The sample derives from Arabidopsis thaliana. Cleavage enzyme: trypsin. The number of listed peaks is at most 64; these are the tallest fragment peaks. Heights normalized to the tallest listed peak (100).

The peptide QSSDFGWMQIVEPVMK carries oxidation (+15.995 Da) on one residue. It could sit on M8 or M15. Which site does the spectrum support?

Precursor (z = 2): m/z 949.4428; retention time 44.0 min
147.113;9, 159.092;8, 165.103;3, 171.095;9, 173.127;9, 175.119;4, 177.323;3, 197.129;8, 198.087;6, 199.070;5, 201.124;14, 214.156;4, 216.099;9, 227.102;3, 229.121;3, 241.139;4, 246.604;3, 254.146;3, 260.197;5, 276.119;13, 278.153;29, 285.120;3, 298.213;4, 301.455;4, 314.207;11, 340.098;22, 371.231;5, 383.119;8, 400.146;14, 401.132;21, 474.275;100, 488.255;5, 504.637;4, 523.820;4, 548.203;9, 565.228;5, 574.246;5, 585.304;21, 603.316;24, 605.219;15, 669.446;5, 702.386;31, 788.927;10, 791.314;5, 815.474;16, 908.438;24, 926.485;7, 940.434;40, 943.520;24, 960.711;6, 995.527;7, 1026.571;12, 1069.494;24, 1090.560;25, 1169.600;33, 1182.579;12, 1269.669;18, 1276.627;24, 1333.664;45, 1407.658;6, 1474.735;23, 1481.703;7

What is seen for y2 at 278.153, y4 at 474.275 and y6 at 702.386 fits M8 and does not fit M15. The position is M8, as in QSSDFGWM(+15.99)QIVEPVMK.

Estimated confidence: 0.98
Fragment ions:
| m/z | ion |
|---|---|
| 474.275 | y4 |
| 1333.664 | y11 |
| 940.434 | p-H2O^2 |
| 702.386 | y6 |
| 278.153 | y2 |
| 1090.560 | y9 |
| 943.520 | y8 |
| 1276.627 | y10 |
| 603.316 | y5 |
| 585.304 | y5-H2O |
| 401.132 | b4-NH3 |
| 1269.669 | y11-CH4SO |
| 815.474 | y7 |
| 605.219 | b6-NH3 |
| 400.146 | b4-H2O |
| 1026.571 | y9-CH4SO |
| 548.203 | b5-NH3 |
| 216.099 | b2 |
| 147.113 | y1 |
| 159.092 | W immonium |
| 197.129 | internal PV |
| 198.087 | b2-H2O |
| 199.070 | b2-NH3 |
| 565.228 | b5 |
| 488.255 | internal M(+15.99)QIV |
| 285.120 | b3-H2O |
| 227.102 | internal EP |